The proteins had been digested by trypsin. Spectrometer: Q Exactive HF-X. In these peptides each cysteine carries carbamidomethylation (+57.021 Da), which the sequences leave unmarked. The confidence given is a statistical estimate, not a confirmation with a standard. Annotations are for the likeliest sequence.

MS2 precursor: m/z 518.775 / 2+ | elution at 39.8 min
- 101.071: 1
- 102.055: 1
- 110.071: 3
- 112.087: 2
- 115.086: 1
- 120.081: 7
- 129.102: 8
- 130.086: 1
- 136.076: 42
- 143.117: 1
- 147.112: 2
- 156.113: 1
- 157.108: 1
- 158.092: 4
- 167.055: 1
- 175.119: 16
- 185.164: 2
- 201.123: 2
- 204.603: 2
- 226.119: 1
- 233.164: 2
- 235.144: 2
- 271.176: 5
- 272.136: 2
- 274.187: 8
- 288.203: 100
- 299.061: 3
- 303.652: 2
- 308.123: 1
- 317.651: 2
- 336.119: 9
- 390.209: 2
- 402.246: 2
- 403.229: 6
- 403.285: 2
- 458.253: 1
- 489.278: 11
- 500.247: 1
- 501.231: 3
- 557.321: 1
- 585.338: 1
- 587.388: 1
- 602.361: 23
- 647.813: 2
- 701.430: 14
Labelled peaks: 175.12: y1 +R, 402.25: y3 +LN, 489.28: y4 +S, 602.36: y5 +L, 701.43: y6 +V, 336.12: b3 +DGY, 157.11: y1-18, 158.09: y1-17, 272.14: y2-17, 585.34: y5-17, 308.12: a3, 201.12: int(LS), 112.09: Imm-R-17, 136.08: Imm-Y
Leading candidate: DGYVLSLNR
Est. probability: 0.99
Modifications: none; Share of listed intensity explained: 42%; Bonds covered: 5 of 8; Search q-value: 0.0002; Precursor neutral mass: 1035.535 Da; Order taken from the database: D1-Y3, L7-N8